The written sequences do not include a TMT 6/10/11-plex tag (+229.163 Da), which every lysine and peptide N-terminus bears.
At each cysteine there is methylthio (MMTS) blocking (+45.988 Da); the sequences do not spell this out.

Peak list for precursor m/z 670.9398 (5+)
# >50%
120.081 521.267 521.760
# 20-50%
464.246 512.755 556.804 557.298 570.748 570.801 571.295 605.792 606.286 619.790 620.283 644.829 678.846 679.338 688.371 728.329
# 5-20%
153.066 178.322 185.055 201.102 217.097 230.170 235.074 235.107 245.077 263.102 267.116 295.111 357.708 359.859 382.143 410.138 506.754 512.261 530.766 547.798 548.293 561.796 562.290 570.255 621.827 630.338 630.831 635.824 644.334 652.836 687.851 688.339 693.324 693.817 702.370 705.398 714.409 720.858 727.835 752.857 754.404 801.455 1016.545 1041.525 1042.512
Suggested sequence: LETDISQIQGEM[Oxidation]EDIVQEARN[Deamidated]AEEK
Confidence: 0.45
Other candidates: LETDISQIQGEM[Oxidation]EDIVQ[Deamidated]EARNAEEK - 0.20
The fragments leave the site open.
Peak annotations, taking the likeliest candidate: 230.170 cleaved tag | 652.836 y9(2+) | 688.371 b4 | 702.370 y10(2+) | 705.398 y4 | 801.455 b5 | 1016.545 b7

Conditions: Material from Mus musculus was analysed. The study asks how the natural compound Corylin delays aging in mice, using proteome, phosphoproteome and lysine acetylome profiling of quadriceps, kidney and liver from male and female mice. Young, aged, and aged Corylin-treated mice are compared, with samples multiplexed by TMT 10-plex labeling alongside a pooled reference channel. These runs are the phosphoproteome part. Sample details: strain: C57BL/6J; material: quadriceps muscle; extract: TiO2 phosphopeptide enrichment (acetyl-lysine flow-through); sex: female; mixed groups: young, aged, aged + Corylin, pooled reference. Proteolytic enzyme: trypsin. Instrument | Orbitrap Fusion Lumos.